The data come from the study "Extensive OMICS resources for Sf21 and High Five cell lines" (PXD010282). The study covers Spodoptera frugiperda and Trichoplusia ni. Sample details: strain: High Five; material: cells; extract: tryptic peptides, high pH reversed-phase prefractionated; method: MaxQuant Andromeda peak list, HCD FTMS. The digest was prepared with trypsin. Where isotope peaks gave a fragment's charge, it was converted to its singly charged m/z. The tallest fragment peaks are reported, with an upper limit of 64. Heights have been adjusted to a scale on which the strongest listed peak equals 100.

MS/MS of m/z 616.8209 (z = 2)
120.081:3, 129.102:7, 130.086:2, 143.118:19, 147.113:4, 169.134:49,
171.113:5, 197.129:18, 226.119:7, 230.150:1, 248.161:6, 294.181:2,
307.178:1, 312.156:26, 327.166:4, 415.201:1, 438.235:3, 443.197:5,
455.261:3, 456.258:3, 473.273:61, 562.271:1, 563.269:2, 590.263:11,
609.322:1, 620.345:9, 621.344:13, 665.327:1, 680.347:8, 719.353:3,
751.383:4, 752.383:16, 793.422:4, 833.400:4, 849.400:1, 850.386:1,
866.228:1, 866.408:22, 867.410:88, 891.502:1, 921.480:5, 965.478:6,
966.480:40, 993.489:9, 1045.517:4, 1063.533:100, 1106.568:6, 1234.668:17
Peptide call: AVPVDMFPQTK
Confidence: 99%
Mods: none
Formula: C56H89N13O16S
Matched intensity: 33%
Backbone bonds with an ion: 8 of 10
Residues the ladder does not order: A1-V2, P8-Q9
Fragment annotation: 120.081 is immonium F; 129.102 is y1-H2O; 130.086 is y1-NH3; 143.118 is a2; 147.113 is y1; 171.113 is b2; 230.150 is y2-H2O; 248.161 is y2; 312.156 is internal PVD; 327.166 is internal PQT; 443.197 is internal PVDM; 455.261 is y4-H2O; 473.273 is y4; 590.263 is internal PVDMF; 620.345 is y5; 751.383 is y6; 866.408 is y7; 965.478 is y8